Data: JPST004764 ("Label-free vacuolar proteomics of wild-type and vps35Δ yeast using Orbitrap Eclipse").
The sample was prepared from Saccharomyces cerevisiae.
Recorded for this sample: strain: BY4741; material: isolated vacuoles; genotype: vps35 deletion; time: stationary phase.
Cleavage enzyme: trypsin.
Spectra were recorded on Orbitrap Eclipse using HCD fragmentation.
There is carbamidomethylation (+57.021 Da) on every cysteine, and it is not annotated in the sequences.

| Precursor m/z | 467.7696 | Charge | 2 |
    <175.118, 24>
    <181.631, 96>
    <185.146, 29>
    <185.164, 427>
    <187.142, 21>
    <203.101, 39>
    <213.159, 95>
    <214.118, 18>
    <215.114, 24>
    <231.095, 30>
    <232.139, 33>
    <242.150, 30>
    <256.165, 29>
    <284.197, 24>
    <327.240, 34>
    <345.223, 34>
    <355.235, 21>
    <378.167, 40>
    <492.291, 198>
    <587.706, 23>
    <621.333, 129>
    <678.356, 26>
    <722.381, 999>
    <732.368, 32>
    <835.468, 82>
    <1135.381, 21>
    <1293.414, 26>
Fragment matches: 722.38 = y6, 185.16 = a2, 492.29 = y4, 621.33 = y5, 213.16 = b2, 835.47 = y7, 378.17 = int TEF, 203.10 = int TE-CO, 345.22 = y3, 232.14 = y2, 231.10 = int TE, 215.11 = y2-NH3, 175.12 = y1
Top hit: VITEFLGR
Estimated probability: 99%
Alternative assignments: none found
Molecular formula: C43H71N11O12
Precursor mass error: -4.0 ppm
Cleavages seen: 7 of 7
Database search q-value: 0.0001
From protein: E3 ubiquitin-protein ligase PEP5 (PEP5, P12868)
Location: 1012-1019
Precursor neutral mass: 933.525 Da
Residues whose order the peaks leave open: none